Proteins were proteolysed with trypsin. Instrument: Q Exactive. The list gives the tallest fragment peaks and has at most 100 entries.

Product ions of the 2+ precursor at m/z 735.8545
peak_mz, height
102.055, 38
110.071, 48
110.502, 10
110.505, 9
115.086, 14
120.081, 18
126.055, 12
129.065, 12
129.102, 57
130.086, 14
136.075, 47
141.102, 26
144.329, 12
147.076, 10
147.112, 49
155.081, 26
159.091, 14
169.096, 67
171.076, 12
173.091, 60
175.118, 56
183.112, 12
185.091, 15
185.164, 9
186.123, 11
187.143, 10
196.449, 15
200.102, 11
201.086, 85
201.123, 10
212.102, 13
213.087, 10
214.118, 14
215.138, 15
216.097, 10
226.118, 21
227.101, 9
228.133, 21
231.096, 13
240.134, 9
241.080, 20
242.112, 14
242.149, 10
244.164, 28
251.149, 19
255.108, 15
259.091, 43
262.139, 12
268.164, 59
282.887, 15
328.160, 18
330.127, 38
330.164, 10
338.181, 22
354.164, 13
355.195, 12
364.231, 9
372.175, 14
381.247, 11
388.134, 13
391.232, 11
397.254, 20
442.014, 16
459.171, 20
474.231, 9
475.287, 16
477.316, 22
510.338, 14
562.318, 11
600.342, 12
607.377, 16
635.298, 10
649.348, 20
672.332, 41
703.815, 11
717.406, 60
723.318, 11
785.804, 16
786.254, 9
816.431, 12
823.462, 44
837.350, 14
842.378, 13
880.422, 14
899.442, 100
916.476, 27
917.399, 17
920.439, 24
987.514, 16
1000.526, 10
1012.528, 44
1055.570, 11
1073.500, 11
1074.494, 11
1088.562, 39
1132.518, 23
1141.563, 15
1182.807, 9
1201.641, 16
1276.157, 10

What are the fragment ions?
{"E immonium": 102.055, "y1-18": 129.102, "y1-17": 130.086, "Y immonium": 136.075, "y1": 147.112, "a2": 173.091, "b2": 201.086, "b3": 330.127, "int EEL-18": 354.164, "int EEL": 372.175, "int EEE": 388.134, "b4": 459.171, "y4": 475.287, "y5": 562.318, "y6": 649.348, "y8": 899.442, "y9": 1012.528, "y10": 1141.563}

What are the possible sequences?
AEEELYSSSSQLK
Posterior probability: 0.99